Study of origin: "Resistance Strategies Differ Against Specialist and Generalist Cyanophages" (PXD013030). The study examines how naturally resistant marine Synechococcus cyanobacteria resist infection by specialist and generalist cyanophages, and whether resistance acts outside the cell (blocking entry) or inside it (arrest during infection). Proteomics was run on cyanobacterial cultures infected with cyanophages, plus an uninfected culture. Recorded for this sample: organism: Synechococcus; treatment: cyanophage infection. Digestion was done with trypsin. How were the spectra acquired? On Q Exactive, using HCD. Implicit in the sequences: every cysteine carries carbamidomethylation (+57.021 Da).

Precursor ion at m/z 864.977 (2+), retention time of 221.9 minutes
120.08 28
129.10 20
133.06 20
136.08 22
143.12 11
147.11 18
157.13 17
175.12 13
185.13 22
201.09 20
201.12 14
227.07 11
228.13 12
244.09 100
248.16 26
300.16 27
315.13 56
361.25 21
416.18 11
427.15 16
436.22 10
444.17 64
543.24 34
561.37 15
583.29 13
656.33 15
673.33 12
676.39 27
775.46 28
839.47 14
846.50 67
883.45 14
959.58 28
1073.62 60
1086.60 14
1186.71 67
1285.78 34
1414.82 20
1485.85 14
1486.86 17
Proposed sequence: DQAEVLNLAVDSIITK
Conf.: 99%
PTMs: none; Calculated monoisotopic mass: 1727.9305 Da; Share of listed intensity explained: 85%; Order not fixed by the main ion series: D1-Q2, S12-I13
Explained peaks: [(129.10, "y1-H2O"), (147.11, "y1"), (157.13, "int. LA-CO"), (185.13, "int. LA"), (201.09, "int. AE"), (201.12, "int. SI"), (227.07, "b2-NH3"), (228.13, "int. LN"), (244.09, "b2"), (248.16, "y2"), (300.16, "int. AEV"), (315.13, "b3"), (361.25, "y3"), (416.18, "a4"), (427.15, "b4-NH3"), (444.17, "b4"), (543.24, "b5"), (561.37, "y5"), (656.33, "b6"), (676.39, "y6"), (775.46, "y7"), (846.50, "y8"), (883.45, "b8"), (959.58, "y9"), (1073.62, "y10"), (1186.71, "y11"), (1285.78, "y12"), (1414.82, "y13"), (1485.85, "y14"), (1486.86, "y14 13C")]